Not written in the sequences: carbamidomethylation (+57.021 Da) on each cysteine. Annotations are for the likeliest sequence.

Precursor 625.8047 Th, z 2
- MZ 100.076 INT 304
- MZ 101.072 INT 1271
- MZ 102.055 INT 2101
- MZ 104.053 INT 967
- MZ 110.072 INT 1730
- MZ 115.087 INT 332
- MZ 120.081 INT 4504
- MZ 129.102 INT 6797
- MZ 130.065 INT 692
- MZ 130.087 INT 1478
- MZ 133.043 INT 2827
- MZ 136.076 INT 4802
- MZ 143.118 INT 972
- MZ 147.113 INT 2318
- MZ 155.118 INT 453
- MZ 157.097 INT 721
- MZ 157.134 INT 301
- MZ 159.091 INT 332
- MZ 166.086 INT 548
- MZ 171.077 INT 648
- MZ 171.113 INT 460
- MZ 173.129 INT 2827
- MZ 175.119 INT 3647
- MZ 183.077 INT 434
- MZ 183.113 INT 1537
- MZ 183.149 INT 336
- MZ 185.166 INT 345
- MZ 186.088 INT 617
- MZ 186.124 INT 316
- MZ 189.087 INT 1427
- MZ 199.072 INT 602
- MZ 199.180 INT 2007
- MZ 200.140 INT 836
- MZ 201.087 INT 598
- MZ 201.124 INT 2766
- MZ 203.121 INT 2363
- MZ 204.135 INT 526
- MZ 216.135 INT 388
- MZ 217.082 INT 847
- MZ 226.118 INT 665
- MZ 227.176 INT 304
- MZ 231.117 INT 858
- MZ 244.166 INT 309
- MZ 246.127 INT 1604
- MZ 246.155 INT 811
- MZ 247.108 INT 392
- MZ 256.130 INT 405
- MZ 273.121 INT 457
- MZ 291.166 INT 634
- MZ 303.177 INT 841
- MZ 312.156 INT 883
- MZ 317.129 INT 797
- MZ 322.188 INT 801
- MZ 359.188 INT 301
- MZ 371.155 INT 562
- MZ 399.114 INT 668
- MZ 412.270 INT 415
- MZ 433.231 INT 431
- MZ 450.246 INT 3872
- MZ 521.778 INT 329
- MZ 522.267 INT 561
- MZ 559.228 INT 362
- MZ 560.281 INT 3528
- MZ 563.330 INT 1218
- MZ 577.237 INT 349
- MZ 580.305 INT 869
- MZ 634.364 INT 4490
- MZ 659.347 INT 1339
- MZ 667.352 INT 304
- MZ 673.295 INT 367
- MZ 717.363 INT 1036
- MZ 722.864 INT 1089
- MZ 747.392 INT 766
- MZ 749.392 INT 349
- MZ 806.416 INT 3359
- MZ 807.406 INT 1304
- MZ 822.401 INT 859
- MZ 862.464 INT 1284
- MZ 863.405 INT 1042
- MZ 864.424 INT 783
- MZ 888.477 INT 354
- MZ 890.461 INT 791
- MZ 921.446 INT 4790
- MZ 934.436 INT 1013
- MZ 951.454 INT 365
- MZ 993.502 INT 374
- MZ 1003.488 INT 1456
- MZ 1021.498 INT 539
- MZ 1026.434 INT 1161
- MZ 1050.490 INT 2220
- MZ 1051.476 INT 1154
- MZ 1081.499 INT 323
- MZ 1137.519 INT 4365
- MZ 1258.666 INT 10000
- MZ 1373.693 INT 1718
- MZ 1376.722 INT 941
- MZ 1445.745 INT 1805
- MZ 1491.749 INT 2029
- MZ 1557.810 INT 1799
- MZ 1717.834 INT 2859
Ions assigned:
| m/z | ion |
|---|---|
| 101.072 | immonium Q |
| 102.055 | immonium E |
| 120.081 | immonium F |
| 173.129 | a2 |
| 175.119 | y1 |
| 183.113 | b2-H2O |
| 201.124 | b2 |
| 303.177 | y2 |
| 312.156 | b3-H2O |
| 450.246 | y3 |
| 563.330 | y4 |
| 634.364 | y5 |
| 749.392 | y6 |
| 806.416 | y7 |
| 921.446 | y8 |
| 1050.490 | y9 |
| 1137.519 | y10 |
Likeliest peptide: LSEDGDAIFQR, probability 99%
Mods: none
Theoretical neutral mass: 1249.5939 Da
Precursor error: +0.8 ppm
Explained intensity: 32%
Bond coverage: 10 of 10
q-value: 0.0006
Protein match: Ribosomal protein L1p/L10e family (Tb10.6k15.2320, Q38AE4)
Residues: 93-103
Residues whose order the peaks leave open: none

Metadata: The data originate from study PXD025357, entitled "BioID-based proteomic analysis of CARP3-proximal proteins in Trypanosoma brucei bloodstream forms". In terms of species, the sample is from Trypanosoma brucei. Sample details: material: cells; time: bloodstream form. The proteins were cleaved with trypsin. Note that the instrument was Q Exactive. These are deconvoluted peaks, so an ion of higher charge, the precursor included, can appear at its 1+ m/z.